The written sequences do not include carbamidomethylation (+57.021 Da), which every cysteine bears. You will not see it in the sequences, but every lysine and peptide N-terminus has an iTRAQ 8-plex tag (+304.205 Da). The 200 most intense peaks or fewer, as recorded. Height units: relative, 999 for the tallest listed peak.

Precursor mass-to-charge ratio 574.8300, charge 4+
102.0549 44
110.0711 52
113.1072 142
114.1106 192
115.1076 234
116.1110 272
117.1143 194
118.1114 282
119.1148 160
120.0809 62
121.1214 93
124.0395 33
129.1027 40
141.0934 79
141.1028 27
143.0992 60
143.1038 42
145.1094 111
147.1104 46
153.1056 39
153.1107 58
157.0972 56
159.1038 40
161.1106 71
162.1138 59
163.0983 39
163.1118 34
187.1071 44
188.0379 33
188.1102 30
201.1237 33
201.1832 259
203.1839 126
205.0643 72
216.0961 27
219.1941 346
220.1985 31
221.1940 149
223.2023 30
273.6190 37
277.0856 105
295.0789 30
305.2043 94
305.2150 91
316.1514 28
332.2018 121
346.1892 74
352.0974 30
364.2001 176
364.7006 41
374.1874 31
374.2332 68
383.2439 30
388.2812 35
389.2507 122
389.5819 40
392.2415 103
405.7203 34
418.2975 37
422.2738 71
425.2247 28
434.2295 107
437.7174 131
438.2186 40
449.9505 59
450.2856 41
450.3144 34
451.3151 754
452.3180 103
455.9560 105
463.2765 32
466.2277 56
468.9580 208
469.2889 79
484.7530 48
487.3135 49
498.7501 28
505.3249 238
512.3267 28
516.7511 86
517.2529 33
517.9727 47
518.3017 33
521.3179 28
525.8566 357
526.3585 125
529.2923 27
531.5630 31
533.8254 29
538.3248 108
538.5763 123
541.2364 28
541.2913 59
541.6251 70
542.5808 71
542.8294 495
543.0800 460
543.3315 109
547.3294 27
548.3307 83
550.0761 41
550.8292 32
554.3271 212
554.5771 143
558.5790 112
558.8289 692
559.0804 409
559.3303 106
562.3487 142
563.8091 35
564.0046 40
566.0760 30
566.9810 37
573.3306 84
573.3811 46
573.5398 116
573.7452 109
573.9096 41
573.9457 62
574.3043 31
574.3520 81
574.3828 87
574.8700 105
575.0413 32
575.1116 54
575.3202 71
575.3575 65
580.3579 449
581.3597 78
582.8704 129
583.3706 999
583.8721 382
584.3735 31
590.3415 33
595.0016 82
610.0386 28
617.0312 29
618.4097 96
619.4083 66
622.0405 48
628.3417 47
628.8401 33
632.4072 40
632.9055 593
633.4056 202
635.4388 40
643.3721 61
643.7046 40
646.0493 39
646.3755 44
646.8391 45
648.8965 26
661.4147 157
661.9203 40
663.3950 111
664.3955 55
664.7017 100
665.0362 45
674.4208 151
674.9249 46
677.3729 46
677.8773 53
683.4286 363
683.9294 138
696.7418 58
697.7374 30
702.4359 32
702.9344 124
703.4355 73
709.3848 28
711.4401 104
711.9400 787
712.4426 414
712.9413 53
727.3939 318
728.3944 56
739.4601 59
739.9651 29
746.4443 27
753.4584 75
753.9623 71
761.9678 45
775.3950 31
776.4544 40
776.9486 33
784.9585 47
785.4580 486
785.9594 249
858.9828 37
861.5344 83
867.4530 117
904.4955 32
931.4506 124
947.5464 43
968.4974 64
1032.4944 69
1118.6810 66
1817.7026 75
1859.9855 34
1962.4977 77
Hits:
* SILKDVTGM[+15.9949]M[+15.9949]EK (very strong)
Modifications: oxidation on M9 and oxidation on M10
Molecular formula: C78[13C]21H174N23[15N]3O30S2
Matched intensity: 60%
Bonds covered: 11 of 11
Precursor neutral mass: 2295.291 Da
Annotated peaks: 102.0549 = immonium E; 113.1072 = reporter ion; 114.1106 = reporter ion; 115.1076 = reporter ion; 116.1110 = reporter ion; 117.1143 = reporter ion; 118.1114 = reporter ion; 119.1148 = reporter ion; 121.1214 = reporter ion; 201.1237 = int. VT; 205.0643 = int. GM[+15.9949]; 277.0856 = int. M[+15.9949]E; 295.0789 = int. M[+15.9949]M[+15.9949]; 305.2150 = tag ion; 316.1514 = int. DVT; 332.2018 = y3-CH4SO++; 352.0974 = int. GM[+15.9949]M[+15.9949]; 364.2001 = y3++; 364.7006 = y3++ M+1; 392.2415 = b1+; 405.7203 = y4-CH4SO++; 434.2295 = y5-CH4SO++; 437.7174 = y4++; 438.2186 = y4++ M+1; 451.3151 = y1+; 452.3180 = y1+ M+1; 466.2277 = y5++; 484.7530 = y6-CH4SO++; 487.3135 = b2-H2O+; 505.3249 = b2+; 516.7511 = y6++; 517.2529 = y6++ M+1; 525.8566 = b4++; 526.3585 = b4++ M+1; 548.3307 = int. KD; 558.8289 = precursor-CH4SO++++; 559.0804 = precursor-CH4SO++++ M+1; 559.3303 = precursor-CH4SO++++ M+2; 562.3487 = y2-H2O+; 580.3579 = y2+; 581.3597 = y2+ M+1; 583.3706 = b5++; 583.8721 = b5++ M+1; 584.3735 = b5++ M+2; 618.4097 = b3+; 619.4083 = b3+ M+1; 632.9055 = b6++; 633.4056 = b6++ M+1; 661.4147 = int. LKD; 663.3950 = y3-CH4SO+; 664.3955 = y3-CH4SO+ M+1; 674.4208 = b7-H2O++; 674.9249 = b7-H2O++ M+1; 683.4286 = b7++; 683.9294 = b7++ M+1; 702.9344 = b8-H2O++; 703.4355 = b8-H2O++ M+1; 709.3848 = y3-H2O+; 711.9400 = b8++; 712.4426 = b8++ M+1; 712.9413 = b8++ M+2; 727.3939 = y3+; 728.3944 = y3+ M+1; 776.4544 = b9-H2O++; 776.9486 = b9-H2O++ M+1; 785.4580 = b9++; 785.9594 = b9++ M+1; 867.4530 = y5-CH4SO+; 931.4506 = y5+; 968.4974 = y6-CH4SO+; 1032.4944 = y6+

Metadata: This sample is of Phaeodactylum tricornutum origin. Conditions of this sample: material: cells; fraction: fraction 2. Acquisition was done on LTQ Orbitrap Velos.